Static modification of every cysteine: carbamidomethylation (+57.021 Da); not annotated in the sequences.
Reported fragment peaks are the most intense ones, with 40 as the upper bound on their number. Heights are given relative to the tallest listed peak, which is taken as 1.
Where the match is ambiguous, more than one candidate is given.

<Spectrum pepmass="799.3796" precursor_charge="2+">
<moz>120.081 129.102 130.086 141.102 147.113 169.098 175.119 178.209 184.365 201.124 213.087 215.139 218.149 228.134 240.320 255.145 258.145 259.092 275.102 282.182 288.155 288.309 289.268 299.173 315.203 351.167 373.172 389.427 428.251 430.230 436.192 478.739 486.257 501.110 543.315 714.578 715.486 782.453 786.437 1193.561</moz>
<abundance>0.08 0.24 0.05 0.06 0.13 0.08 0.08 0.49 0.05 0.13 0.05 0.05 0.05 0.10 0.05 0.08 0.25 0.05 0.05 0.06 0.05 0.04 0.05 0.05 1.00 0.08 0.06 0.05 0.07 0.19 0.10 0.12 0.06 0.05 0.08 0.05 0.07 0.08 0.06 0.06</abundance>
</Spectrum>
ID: unassigned

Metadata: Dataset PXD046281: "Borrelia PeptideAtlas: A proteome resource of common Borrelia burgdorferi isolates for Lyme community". The sample analysed here came from Borreliella burgdorferi. Conditions of this sample: run type: fraction series; strain: B31-5A4; extract: total proteome, high pH reversed-phase fractionation; fraction: fraction 2.